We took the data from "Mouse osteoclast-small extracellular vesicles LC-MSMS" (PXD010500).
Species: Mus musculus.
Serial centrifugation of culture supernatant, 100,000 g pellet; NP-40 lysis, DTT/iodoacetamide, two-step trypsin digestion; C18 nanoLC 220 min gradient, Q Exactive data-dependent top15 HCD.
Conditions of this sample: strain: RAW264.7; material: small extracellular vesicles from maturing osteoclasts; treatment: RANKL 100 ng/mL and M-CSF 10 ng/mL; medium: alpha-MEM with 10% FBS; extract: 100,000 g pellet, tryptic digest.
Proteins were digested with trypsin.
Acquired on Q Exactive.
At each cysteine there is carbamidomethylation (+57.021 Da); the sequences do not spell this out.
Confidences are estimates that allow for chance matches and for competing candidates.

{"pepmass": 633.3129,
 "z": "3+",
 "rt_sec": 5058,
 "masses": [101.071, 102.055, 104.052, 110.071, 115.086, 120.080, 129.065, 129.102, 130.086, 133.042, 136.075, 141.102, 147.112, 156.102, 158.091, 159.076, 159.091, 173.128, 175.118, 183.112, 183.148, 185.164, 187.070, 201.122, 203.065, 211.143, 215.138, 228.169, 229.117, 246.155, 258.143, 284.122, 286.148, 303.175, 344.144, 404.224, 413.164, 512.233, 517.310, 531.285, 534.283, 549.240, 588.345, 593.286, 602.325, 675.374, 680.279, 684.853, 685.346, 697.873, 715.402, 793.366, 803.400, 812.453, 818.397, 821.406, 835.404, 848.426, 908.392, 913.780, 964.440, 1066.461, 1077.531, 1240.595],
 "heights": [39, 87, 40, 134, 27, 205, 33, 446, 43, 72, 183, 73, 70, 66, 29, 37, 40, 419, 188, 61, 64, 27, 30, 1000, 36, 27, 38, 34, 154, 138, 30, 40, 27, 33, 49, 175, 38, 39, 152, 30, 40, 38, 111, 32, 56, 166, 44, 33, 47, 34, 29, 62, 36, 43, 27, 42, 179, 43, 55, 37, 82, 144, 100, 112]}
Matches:
* DIDSVKYLECSALTQR (prob. 0.99)
Modifications: only the fixed ones
Molecular formula: C80H132N22O29S
Calculated mass: 1896.9251 Da
Intensity explained: 54%
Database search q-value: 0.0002
Protein match: Ras-related C3 botulinum toxin substrate 2 (Rac2, Q05144)
Stretches of unproven order: D1-I2, S4-V5
Annotated peaks: 175.118 y1 +R, 303.175 y2 +Q, 404.224 y3 +T, 517.310 y4 +L, 588.345 y5 +A, 675.374 y6 +S, 835.404 y7 +C, 964.440 y8 +E, 1077.531 y9 +L, 1240.595 y10 +Y, 684.853 y11^2 +K, 229.117 b2 +DI, 344.144 b3 +D, 821.406 b7, 158.091 y1-NH3, 286.148 y2-NH3, 413.164 b4-H2O, 512.233 b5-H2O, 803.400 b7-H2O, 201.122 a2, 159.076 int SA, 203.065 int DS, 215.138 int LT, 228.169 int VK, 101.071 immonium Q, 102.055 immonium E, 133.042 immonium C(cam), 136.075 immonium Y
Probable second peptide in the scan: SLGTDLMNEMR/2 at m/z 633.80, with 258.143 b3, 549.240 y4, 680.279 y5, 793.366 y6, 908.392 y7, 1066.461 y9